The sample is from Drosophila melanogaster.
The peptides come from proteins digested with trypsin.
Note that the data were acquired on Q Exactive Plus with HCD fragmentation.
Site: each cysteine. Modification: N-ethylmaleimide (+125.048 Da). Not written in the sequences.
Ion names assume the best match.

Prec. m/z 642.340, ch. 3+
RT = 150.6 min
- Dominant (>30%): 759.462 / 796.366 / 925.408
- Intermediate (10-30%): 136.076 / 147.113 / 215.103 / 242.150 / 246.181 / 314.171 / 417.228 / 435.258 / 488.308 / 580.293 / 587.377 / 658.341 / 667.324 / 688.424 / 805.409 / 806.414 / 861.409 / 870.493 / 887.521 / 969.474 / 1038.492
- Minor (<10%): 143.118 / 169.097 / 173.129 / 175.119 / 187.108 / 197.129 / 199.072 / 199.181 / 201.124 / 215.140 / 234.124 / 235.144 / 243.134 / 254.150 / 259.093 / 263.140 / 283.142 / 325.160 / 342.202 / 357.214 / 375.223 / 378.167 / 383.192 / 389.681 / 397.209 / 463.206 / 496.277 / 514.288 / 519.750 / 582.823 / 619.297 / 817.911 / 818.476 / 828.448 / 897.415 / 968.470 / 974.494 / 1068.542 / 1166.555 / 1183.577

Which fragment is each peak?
{"147.11": "y1", "246.18": "y2", "375.22": "y3", "488.31": "y4", "587.38": "y5", "688.42": "y6", "759.46": "y7", "887.52": "y8", "417.23": "b3", "580.29": "b4", "667.32": "b5", "796.37": "b6", "925.41": "b7", "463.21": "b7++", "1038.49": "b8", "519.75": "b8++", "1166.56": "b9", "619.30": "b10++", "357.21": "y3-H2O", "870.49": "y8-NH3", "435.26": "y8-H2O++", "325.16": "b5-H2O++", "389.68": "b6-H2O++", "861.41": "b7-CH4SO", "974.49": "b8-CH4SO", "897.42": "a7", "173.13": "internal-TV-CO", "201.12": "internal-TV", "215.14": "internal-EL-CO", "242.15": "internal-LQ", "243.13": "internal-EL", "259.09": "internal-EE", "342.20": "internal-VLE", "136.08": "immonium Y"}

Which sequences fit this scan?
1) RLM(+15.99)YSEELQATVLEVK	very high, 99%

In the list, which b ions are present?
b3, b4, b5, b6, b7, b8, b9 and b10.

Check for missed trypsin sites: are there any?
missed=1; after R1.